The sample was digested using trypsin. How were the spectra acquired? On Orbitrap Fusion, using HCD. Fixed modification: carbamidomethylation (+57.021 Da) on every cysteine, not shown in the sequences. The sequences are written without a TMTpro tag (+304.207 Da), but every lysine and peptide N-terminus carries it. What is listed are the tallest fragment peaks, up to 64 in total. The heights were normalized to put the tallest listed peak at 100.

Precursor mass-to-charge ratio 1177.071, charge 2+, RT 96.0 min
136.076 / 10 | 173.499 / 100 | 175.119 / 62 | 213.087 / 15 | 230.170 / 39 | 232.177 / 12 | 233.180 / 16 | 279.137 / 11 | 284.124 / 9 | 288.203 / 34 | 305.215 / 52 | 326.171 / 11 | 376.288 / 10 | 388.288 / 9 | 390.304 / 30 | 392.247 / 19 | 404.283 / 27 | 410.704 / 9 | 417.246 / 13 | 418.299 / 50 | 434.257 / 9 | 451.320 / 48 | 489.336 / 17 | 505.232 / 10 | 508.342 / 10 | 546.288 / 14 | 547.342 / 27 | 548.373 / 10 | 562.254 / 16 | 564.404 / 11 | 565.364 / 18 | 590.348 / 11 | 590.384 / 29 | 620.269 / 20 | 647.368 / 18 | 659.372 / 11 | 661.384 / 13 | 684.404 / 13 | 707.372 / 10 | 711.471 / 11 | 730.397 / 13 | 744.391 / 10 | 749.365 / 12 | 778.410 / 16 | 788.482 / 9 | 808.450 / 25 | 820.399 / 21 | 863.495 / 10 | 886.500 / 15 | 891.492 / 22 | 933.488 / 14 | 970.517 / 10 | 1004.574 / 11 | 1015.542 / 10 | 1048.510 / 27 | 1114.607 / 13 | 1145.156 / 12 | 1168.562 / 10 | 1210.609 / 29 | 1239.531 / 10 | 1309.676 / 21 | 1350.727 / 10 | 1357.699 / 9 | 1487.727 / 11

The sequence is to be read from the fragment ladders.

A neutral mass of 2352.127 Da follows from the precursor at m/z 1177.071 with charge 2+.

y ions read from the C-terminal end; the starting point is water plus a proton (19.018):
y1 175.119: +156.101 = R
y2 288.203: +113.084 = L/I
y3 417.246: +129.043 = E
y4 546.288: +129.042 = E
y5 659.372: +113.084 = L/I
y7 886.500: +227.128 = a gap, perhaps A + R, or L/I + N, or Q + V
y8 1015.542: +129.042 = E
y9 1114.607: +99.065 = V
y11 1357.699: +243.092 = a gap, perhaps D + Q, or E + N, or G + W
Difference between MH+ and the last y ion: 995.44 = an unresolved gap

b series, N-terminal residue first, counted from a proton (1.007):
b1 418.299: +417.292 = L/I with the terminal +304.21
b2 547.342: +129.043 = E
b3 707.372: +160.030 = C(+57.02)
b? 1239.531: +532.159 = an unresolved gap

The complement of y 1357.699 lies 289.07 from b 707.372: a gap, perhaps C(+57.02) + E

Sequence with mass gaps: LEC<289.07><243.092>VE<227.128>LEELR. L stands for leucine or isoleucine, which have the same mass.

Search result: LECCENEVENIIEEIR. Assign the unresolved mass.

Gap 289.07 -> C(+57.02)E (289.073)
Gap 243.092 -> NE (243.086)
Gap 227.128 -> NI (227.127)
Total: 2352.126 Da calculated, 2352.127 Da from the precursor.

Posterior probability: 0.99
What each peak is: y1 175.119; y2 288.203; y3 417.246; y4 546.288; y5 659.372; y7 886.500; y8 1015.542; y9 1114.607; y11 1357.699; b1 418.299; b2 547.342; b3 707.372; b7 1239.531; a1 390.304; precursor-NH3^2 1168.562; whole tag 305.215